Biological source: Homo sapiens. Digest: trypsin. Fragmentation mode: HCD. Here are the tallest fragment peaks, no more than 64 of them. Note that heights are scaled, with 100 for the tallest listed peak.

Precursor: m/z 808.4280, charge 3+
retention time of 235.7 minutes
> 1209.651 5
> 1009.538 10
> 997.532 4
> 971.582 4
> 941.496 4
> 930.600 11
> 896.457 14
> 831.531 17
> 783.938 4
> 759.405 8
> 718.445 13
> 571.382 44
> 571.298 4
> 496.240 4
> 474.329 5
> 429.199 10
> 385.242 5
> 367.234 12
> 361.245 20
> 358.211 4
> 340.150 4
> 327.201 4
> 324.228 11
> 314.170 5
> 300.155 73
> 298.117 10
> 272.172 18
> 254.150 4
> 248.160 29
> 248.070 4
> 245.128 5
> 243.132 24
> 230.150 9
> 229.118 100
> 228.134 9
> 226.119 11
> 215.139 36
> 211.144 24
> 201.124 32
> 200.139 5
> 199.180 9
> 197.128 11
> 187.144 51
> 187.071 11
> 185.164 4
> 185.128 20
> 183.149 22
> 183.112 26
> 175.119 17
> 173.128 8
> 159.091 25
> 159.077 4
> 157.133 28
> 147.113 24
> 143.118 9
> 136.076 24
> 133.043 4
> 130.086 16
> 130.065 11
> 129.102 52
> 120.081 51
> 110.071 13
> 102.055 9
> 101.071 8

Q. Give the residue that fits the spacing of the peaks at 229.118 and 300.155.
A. Taking the difference yields 71.037, in agreement with alanine (A), residue mass 71.037.

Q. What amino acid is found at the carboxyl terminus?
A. Residue: lysine (K).

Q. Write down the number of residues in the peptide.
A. 20 amino acid residues.

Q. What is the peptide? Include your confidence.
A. LDALEWESC(cam)FNKVLFPLLTK (99%)

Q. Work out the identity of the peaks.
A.
147.113  y1
248.160  y2
361.245  y3
474.329  y4
571.382  y5
718.445  y6
831.531  y7
930.600  y8
783.938  y13^2
941.496  y15^2
229.118  b2
300.155  b3
129.102  y1-H2O
130.086  y1-NH3
230.150  y2-H2O
201.124  a2
157.133  internal AL-CO
159.077  internal DA-CO
183.149  internal PL-CO
185.128  internal AL
187.071  internal DA
187.144  internal LT-CO
197.128  internal LT-H2O
211.144  internal PL
215.139  internal LT
243.132  internal LE
245.128  internal FP
248.070  internal SC(cam)
314.170  internal ALE
324.228  internal PLL
358.211  internal LFP
429.199  internal DALE
102.055  imm(E)
120.081  imm(F)
133.043  imm(C(cam))
159.091  imm(W)

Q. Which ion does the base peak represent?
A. For m/z 229.118, the assignment is b2: the first 2 residues (LD), charge 1+.

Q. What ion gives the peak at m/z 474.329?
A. m/z 474.329 is assigned as y4, that is, the last 4 residues (LLTK), charge 1+.